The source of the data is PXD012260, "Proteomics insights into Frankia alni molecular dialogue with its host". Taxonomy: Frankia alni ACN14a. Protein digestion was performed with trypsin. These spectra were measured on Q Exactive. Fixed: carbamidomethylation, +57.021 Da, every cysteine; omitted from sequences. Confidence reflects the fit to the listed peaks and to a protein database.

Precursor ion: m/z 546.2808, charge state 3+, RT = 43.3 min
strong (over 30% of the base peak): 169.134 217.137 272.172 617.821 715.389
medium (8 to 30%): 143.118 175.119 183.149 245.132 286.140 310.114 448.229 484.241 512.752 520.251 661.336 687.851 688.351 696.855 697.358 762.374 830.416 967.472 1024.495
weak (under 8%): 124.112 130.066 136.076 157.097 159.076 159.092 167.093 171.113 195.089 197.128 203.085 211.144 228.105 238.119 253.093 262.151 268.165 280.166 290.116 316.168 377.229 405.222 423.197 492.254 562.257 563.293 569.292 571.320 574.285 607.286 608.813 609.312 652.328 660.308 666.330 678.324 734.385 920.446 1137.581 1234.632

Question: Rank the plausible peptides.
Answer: {"LMASPLGHDPAVWSR": "confident, 99%"}

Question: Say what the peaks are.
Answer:
175.119 → y1 +R
262.151 → y2 +S
448.229 → y3 +W
715.389 → y6 +PAV
830.416 → y7 +D
967.472 → y8 +H
484.241 → y8²⁺
1024.495 → y9 +G
512.752 → y9²⁺
1137.581 → y10 +L
569.292 → y10²⁺
1234.632 → y11 +P
617.821 → y11²⁺
661.336 → y12²⁺ +S
696.855 → y13²⁺ +A
762.374 → y14²⁺ +M
245.132 → b2 +LM
316.168 → b3 +A
688.351 → b13²⁺
608.813 → y11-H2O²⁺
609.312 → y11-NH3²⁺
652.328 → y12-H2O²⁺
687.851 → y13-H2O²⁺
217.137 → a2
143.118 → internal LG-CO
159.076 → internal AS
167.093 → internal GH-CO
171.113 → internal LG
183.149 → internal PL-CO
195.089 → internal GH
203.085 → internal MA
211.144 → internal PL
253.093 → internal HD
268.165 → internal PLG
290.116 → internal MAS
310.114 → internal GHD
405.222 → internal PLGH
423.197 → internal LGHD
520.251 → internal PLGHD
159.092 → immonium W
697.358 → y13²⁺ 13C

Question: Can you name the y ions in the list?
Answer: y1, y2, y3, y6, y7, y8, y9, y10, y11, y12, y13 and y14.

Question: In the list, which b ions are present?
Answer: b2, b3 and b13.

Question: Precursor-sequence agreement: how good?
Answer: Calculated m/z 546.2803 implies an error of +0.9 ppm.

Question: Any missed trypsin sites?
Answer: No, none.